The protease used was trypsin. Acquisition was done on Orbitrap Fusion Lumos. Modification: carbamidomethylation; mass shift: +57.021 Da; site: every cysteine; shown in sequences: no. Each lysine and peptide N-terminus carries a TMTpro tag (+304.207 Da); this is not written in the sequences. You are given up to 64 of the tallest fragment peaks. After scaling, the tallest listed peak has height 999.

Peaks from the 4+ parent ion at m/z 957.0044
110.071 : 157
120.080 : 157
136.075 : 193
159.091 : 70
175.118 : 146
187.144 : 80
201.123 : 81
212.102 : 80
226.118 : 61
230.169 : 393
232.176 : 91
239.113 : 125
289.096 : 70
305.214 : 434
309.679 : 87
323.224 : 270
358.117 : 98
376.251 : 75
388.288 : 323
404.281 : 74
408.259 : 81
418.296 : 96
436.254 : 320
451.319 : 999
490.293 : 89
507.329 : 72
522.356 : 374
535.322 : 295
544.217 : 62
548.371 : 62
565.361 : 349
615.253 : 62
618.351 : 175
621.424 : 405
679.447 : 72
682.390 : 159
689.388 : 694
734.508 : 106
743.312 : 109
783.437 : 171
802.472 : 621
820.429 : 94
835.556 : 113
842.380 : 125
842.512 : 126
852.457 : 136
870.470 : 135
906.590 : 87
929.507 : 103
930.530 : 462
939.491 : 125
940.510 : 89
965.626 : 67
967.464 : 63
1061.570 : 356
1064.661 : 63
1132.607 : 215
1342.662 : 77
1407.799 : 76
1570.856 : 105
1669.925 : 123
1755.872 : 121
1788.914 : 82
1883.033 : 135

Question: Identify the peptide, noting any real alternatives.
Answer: ANQAIQMACQSLGEPGCTQAQVLSAATIVAK - 99%

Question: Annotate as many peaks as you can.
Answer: 451.319 y1, 522.356 y2, 621.424 y3, 734.508 y4, 835.556 y5, 906.590 y6, 1064.661 y8, 376.251 b1, 490.293 b2, 618.351 b3, 689.388 b4, 802.472 b5, 930.530 b6, 1061.570 b7, 1132.607 b8, 201.123 int(SL), 289.096 int(CQ), 544.217 int(PGCTQ), 615.253 int(PGCTQA), 305.214 intact tag

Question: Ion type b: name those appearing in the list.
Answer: b1, b2, b3, b4, b5, b6, b7 and b8.

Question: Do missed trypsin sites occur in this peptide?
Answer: None.

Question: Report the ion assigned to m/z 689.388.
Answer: You are looking at b4 at m/z 689.388, which corresponds to the first 4 residues (ANQA), charge 1+.